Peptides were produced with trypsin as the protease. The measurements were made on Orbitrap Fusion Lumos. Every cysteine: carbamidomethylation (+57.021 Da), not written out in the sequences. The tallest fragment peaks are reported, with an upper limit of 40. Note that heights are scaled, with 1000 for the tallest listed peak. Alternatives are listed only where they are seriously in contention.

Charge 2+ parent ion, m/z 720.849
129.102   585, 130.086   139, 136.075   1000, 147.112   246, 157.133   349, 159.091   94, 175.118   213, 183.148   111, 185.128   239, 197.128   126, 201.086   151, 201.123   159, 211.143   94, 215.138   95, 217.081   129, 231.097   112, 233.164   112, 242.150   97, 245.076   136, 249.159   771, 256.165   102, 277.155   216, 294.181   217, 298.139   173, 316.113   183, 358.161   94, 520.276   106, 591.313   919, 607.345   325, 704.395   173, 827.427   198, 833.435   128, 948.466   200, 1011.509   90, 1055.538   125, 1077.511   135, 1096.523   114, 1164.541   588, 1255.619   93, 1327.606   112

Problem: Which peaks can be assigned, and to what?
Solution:
| m/z | ion |
|---|---|
| 136.08 | immonium Y |
| 591.31 | y5 |
| 249.16 | a2 |
| 1164.54 | y10 |
| 129.10 | y1-H2O |
| 147.11 | y1 |
| 294.18 | y2 |
| 277.16 | b2 |
| 948.47 | y8 |
| 298.14 | PAE internal |
| 704.40 | y6 |
| 201.09 | AE internal |
| 130.09 | y1-NH3 |
| 245.08 | ED internal |
| 1077.51 | y9 |
| 217.08 | SE internal |
| 833.44 | y7 |
| 1327.61 | y11 |
| 183.15 | LP-CO internal |
| 211.14 | LP internal |
| 358.16 | DEL internal |

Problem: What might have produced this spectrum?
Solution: LYSEDELPAEFK [very strong, 99%]

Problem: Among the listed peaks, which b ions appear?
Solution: b2.